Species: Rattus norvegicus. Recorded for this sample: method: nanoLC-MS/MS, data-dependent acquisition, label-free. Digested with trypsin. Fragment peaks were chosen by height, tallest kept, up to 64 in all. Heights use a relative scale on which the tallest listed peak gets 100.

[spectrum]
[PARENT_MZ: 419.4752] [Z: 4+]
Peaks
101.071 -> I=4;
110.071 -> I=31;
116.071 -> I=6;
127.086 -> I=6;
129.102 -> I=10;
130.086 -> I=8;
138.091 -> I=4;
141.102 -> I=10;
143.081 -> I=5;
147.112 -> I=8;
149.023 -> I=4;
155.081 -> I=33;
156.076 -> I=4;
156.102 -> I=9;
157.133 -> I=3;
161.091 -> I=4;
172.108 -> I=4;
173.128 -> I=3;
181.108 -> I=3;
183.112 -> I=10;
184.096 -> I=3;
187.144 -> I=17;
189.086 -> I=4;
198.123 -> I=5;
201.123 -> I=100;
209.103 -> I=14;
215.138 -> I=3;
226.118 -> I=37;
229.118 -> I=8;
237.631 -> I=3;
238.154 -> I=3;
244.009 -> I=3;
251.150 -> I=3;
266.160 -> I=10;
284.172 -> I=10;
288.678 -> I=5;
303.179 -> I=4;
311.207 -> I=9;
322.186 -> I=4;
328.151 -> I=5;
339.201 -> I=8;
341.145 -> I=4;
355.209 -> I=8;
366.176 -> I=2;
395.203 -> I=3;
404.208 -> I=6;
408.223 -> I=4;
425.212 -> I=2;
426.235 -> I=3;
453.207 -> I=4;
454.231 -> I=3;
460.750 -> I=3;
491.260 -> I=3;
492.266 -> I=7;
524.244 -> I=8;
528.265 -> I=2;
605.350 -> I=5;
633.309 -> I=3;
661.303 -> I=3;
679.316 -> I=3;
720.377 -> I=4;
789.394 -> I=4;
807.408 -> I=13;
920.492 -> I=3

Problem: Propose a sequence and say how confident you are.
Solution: DLPGALSTLSDLHAHK (confident, 99%)

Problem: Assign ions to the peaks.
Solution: {"110.071": "imm. H", "127.086": "internal PG-CO", "129.102": "y1-H2O", "130.086": "y1-NH3", "147.112": "y1", "155.081": "internal PG", "161.091": "internal ST-CO", "181.108": "internal HA-CO", "187.144": "internal TL-CO", "189.086": "internal ST", "201.123": "a2", "209.103": "internal HA", "215.138": "internal TL", "226.118": "internal PGA", "229.118": "b2", "251.150": "internal LH", "266.160": "y2-H2O", "284.172": "y2", "303.179": "y5++", "322.186": "internal LHA", "339.201": "internal LPGA", "355.209": "y3", "366.176": "internal DLH", "395.203": "y7-H2O++", "404.208": "y7++", "426.235": "a5", "453.207": "internal SDLH", "454.231": "b5", "460.750": "y8++", "492.266": "y4", "605.350": "y5", "720.377": "y6", "789.394": "y7-H2O", "807.408": "y7", "920.492": "y8"}

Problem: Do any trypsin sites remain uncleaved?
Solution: None present.

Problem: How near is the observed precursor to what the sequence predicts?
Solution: The error is -1.2 ppm, given a calculated m/z of 419.4757.